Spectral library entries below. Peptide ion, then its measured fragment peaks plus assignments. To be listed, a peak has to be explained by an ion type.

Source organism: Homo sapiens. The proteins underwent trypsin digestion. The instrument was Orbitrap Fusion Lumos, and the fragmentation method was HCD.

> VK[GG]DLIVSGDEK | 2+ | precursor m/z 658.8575
MZ: 129.1017 i: 133 assignment: y1-H2O
MZ: 147.1119 i: 122 assignment: y1
MZ: 258.1443 i: 174 assignment: y2-H2O
MZ: 276.1545 i: 180 assignment: y2
MZ: 342.2099 i: 189 assignment: b2
MZ: 448.2032 i: 125 assignment: y4
MZ: 535.2368 i: 414 assignment: y5
MZ: 609.3221 i: 269 assignment: y10 2+
MZ: 634.3024 i: 456 assignment: y6
MZ: 683.4048 i: 192 assignment: b5
MZ: 747.3888 i: 276 assignment: y7
MZ: 860.4772 i: 361 assignment: y8
MZ: 975.5027 i: 999 assignment: y9
ID confidence: 99%

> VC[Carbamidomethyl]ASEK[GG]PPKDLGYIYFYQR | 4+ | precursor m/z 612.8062
MZ: 175.1182 i: 108 assignment: y1
MZ: 232.1115 i: 64 assignment: a2
MZ: 260.1064 i: 213 assignment: b2
MZ: 303.1779 i: 121 assignment: y2
MZ: 307.1563 i: 76 assignment: y4 2+
MZ: 331.1443 i: 115 assignment: b3
MZ: 466.2416 i: 495 assignment: y3
MZ: 608.3409 i: 86 assignment: internal PPKDLG
MZ: 776.3732 i: 999 assignment: y5
MZ: 780.3829 i: 141 assignment: b13 2+
MZ: 789.3597 i: 175 assignment: b6
MZ: 830.4264 i: 65 assignment: y13 2+
MZ: 836.9187 i: 91 assignment: b14 2+
MZ: 889.4558 i: 87 assignment: y6
ID confidence: 95%

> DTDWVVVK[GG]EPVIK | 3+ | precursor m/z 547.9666
MZ: 147.1121 i: 354 assignment: y1
MZ: 159.0910 i: 524 assignment: immonium W
MZ: 171.1484 i: 199 assignment: internal VV-CO
MZ: 189.0863 i: 809 assignment: a2
MZ: 199.0705 i: 315 assignment: b2-H2O
MZ: 199.1436 i: 153 assignment: internal VV
MZ: 217.0812 i: 334 assignment: b2
MZ: 258.1582 i: 227 assignment: internal WV-CO
MZ: 260.1963 i: 237 assignment: y2
MZ: 274.1183 i: 343 assignment: internal DW-CO
MZ: 286.1555 i: 151 assignment: internal WV
MZ: 302.1134 i: 807 assignment: internal DW
MZ: 314.0980 i: 226 assignment: b3-H2O
MZ: 332.1097 i: 159 assignment: b3
MZ: 385.2257 i: 135 assignment: internal WVV
MZ: 401.1817 i: 534 assignment: internal DWV
MZ: 414.2526 i: 264 assignment: y6 2+
MZ: 456.3173 i: 966 assignment: y4
MZ: 463.7876 i: 664 assignment: y7 2+
MZ: 490.1936 i: 168 assignment: a4
MZ: 513.3222 i: 206 assignment: y8 2+
MZ: 518.1874 i: 223 assignment: b4
MZ: 567.3478 i: 253 assignment: y5-H2O
MZ: 585.3610 i: 380 assignment: y5
MZ: 599.2457 i: 182 assignment: b5-H2O
MZ: 617.2559 i: 307 assignment: b5
MZ: 698.3130 i: 114 assignment: b6-H2O
MZ: 827.4966 i: 960 assignment: y6
MZ: 926.5662 i: 999 assignment: y7
MZ: 1025.6354 i: 864 assignment: y8
MZ: 1124.6979 i: 205 assignment: y9
ID confidence: 99%

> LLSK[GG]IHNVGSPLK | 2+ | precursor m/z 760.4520
MZ: 199.1806 i: 207 assignment: a2
MZ: 357.2506 i: 357 assignment: y3
MZ: 501.3024 i: 260 assignment: y5
MZ: 647.3657 i: 999 assignment: y11 2+
MZ: 669.4422 i: 167 assignment: b5
MZ: 714.4202 i: 145 assignment: y7
MZ: 751.4452 i: 194 assignment: p-H2O 2+
MZ: 751.9404 i: 219 assignment: p-NH3 2+
MZ: 851.4732 i: 746 assignment: y8
MZ: 964.5629 i: 373 assignment: y9
MZ: 1019.6166 i: 170 assignment: b8
MZ: 1163.6368 i: 204 assignment: b10
MZ: 1293.7245 i: 268 assignment: y11
ID confidence: 99%

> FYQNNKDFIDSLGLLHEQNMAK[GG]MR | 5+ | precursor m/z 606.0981
MZ: 175.1190 i: 325 assignment: y1
MZ: 283.1441 i: 974 assignment: a2
MZ: 306.1588 i: 257 assignment: y2
MZ: 548.2987 i: 949 assignment: y3
MZ: 619.3340 i: 975 assignment: y4
MZ: 629.7894 i: 379 assignment: y9 2+
MZ: 742.8755 i: 386 assignment: y11 2+
MZ: 762.8807 i: 436 assignment: y12-NH3 2+
MZ: 771.3898 i: 999 assignment: y12 2+
MZ: 827.9315 i: 443 assignment: y13 2+
MZ: 910.4089 i: 354 assignment: b7
MZ: 928.9534 i: 542 assignment: y15 2+
MZ: 1057.4921 i: 392 assignment: b8
MZ: 1082.0439 i: 319 assignment: b18 2+
MZ: 1121.5273 i: 319 assignment: y8
ID confidence: 99%